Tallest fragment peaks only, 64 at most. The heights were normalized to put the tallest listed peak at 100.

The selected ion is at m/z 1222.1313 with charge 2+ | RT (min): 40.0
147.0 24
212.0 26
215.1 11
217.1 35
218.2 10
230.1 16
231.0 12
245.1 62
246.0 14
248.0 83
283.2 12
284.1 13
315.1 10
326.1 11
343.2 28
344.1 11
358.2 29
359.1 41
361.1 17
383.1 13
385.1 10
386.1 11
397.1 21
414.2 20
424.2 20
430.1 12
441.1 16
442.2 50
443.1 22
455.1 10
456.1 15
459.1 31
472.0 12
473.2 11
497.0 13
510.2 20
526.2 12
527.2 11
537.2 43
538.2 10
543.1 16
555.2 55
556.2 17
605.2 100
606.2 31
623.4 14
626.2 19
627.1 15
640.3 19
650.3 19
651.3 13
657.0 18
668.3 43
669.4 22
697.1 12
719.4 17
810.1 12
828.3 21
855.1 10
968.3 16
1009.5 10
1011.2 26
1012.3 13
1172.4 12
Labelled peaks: 147.0 = y1 +Q, 248.0 = y2 +T, 361.1 = y3 +I, 605.2 = y5 +PF, 719.4 = y6 +N, 230.1 = b3 +GTA, 343.2 = b4 +L, 442.2 = b5 +V, 555.2 = b6 +L, 668.3 = b7 +I, 828.3 = b8 +C[Carbamidomethyl], 212.0 = b3-H2O, 424.2 = b5-H2O, 537.2 = b6-H2O, 650.3 = b7-H2O, 315.1 = a4, 414.2 = a5, 640.3 = a7, 538.2 = b6-H2O isotope, 556.2 = b6 isotope, 606.2 = y5 isotope, 669.4 = b7 isotope
Candidates:
* GTALVLIC[Carbamidomethyl]PQDGVESIANPFITQ - very strong, 99%
Molecular formula: C108H175N27O35S; Calculated mass: 2442.2465 Da; Precursor mass error: +0.6 ppm; Matched intensity: 49%

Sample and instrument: The study's record names Drosophila melanogaster and Homo sapiens. Conditions of this sample: strain: S2. The protease used was trypsin. For these measurements the instrument was Orbitrap Fusion. MS2 resolution: low (0.5 m/z tolerance).